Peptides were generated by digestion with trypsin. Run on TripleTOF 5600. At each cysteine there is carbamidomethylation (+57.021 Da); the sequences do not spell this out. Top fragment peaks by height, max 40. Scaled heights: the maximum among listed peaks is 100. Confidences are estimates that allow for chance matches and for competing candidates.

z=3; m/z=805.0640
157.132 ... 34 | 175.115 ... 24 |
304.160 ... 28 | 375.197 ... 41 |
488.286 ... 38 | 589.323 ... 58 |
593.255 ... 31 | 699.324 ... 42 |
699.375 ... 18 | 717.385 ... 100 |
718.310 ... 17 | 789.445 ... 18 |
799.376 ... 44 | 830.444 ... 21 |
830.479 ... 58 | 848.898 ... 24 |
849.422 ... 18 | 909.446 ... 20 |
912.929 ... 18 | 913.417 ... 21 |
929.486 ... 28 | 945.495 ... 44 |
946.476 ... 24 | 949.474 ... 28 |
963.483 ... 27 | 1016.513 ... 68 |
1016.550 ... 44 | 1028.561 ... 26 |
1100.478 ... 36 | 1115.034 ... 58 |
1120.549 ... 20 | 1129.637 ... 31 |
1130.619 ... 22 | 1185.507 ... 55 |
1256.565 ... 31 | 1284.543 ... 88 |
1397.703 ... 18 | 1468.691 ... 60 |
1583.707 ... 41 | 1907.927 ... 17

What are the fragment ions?
175.115 = y1+, 304.160 = y2+, 375.197 = y3+, 488.286 = y4+, 589.323 = y5+, 717.385 = y6+, 830.479 = y7+, 945.495 = y8+, 1016.550 = y9+, 1129.637 = y10+, 949.474 = y16++, 1115.034 = y19++, 1185.507 = b10+, 593.255 = b10++, 1284.543 = b11+, 699.324 = b12++, 1468.691 = b13+, 1583.707 = b14+, 848.898 = b15++, 912.929 = b16++, 963.483 = b17++, 699.375 = y6-H2O+, 1907.927 = b17-H2O+, 157.132 = a2+, 1256.565 = a11+, 799.376 = parent-NH3+++, 913.417 = b16++ M+1

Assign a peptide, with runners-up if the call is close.
ALSDEFHPCQVLADLQTIAER - almost certain, 99%